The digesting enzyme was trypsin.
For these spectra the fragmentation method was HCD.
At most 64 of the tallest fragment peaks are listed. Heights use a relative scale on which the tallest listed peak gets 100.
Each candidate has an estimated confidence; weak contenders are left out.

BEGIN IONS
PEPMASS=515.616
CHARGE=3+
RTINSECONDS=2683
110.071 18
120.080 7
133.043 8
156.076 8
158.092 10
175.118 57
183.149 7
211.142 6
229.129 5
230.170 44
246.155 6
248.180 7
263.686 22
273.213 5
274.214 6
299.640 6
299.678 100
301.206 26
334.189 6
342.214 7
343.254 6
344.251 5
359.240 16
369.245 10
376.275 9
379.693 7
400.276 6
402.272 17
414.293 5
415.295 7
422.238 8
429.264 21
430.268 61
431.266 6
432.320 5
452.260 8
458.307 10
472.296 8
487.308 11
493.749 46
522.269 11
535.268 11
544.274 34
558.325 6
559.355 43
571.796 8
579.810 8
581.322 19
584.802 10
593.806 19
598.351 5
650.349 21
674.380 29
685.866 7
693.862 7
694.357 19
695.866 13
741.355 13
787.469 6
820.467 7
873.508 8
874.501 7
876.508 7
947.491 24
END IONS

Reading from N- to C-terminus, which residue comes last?
Arginine, i.e. R.

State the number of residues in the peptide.
It has 11 residues.

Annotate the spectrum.
175.12: y(1) +R, 246.16: y(2) +A, 359.24: y(3) +L, 458.31: y(4) +V, 559.36: y(5) +T, 674.38: y(6) +D, 787.47: y(7) +L, 947.49: y(8) +C[+57.0215], 598.35: b(3) +[+229.1629]-RPD, 299.68: b(3)^2, 379.69: b(4)^2 +C[+57.0215], 493.75: b(6)^2 +LD, 544.27: b(7)^2 +T, 593.81: b(8)^2 +V, 650.35: b(9)^2 +L, 685.87: b(10)^2 +A, 158.09: y(1)-NH3, 229.13: y(2)-NH3, 342.21: y(3)-NH3, 581.32: b(3)-NH3, 741.36: b(4)-NH3, 535.27: b(7)-H2O^2, 584.80: b(8)-H2O^2, 133.04: immonium C(cam), 230.17: tag ion

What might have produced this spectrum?
[+229.1629]-RPDC[+57.0215]LDTVLAR
Chance of being right: 0.99

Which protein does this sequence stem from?
Vacuolar protein sorting-associated protein 18 homolog (VPS18, Q9P253, Homo sapiens), residues 418 to 428; the same sequence is also encoded elsewhere (other genes: 1).

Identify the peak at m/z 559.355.
Peak m/z 559.355 -> y(5): the last 5 residues (TVLAR), charge 1+.

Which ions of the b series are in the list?
b3, b4, b6, b7, b8, b9 and b10.

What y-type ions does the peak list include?
y1, y2, y3, y4, y5, y6, y7 and y8.